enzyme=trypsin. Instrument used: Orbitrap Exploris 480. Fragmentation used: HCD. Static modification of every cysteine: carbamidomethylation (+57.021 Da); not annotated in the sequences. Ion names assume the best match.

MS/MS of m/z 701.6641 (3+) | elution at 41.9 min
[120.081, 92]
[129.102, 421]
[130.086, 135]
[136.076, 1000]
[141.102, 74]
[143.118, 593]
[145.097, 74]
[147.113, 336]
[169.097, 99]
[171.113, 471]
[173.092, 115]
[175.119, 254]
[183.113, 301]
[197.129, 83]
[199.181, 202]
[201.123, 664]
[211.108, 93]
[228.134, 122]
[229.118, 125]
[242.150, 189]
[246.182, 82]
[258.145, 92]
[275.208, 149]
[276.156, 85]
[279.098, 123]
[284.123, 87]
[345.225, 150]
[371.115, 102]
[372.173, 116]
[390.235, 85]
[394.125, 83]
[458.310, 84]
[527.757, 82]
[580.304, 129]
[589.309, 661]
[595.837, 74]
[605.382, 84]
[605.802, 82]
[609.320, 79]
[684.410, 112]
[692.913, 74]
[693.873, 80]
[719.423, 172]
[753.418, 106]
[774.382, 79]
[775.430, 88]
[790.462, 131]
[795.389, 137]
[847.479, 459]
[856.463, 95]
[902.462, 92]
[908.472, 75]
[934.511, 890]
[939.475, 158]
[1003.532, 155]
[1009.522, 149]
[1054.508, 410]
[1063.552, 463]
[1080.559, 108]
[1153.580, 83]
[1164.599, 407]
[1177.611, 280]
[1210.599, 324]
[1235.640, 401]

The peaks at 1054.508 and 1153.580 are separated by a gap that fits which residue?
Delta = 99.072; match: valine (V) (residue mass 99.068).

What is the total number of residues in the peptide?
Residues: 19.

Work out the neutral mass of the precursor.
The neutral mass is 2101.970 Da, from (m/z − 1.00728) × 3.

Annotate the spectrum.
ion	m/z
y1	147.11
y2	275.21
y3	390.24
y6	753.42
y8	939.48
y9	1054.51
y9++	527.76
y10	1153.58
y11	1210.60
y11++	605.80
b2	229.12
y1-H2O	129.10
y1-NH3	130.09
b2-H2O	211.11
a2	201.12
internal YDD	394.13
imm Y	136.08

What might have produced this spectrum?
EVYDDGTIGVN[+0.9840]GETYVDKK (99%)

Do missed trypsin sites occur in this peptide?
1 skipped, after K18.

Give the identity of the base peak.
The peak at m/z 136.076 is assigned to imm Y, which represents the immonium ion of tyrosine.

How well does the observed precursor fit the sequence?
Theory gives m/z 701.6637; the error is then +0.6 ppm.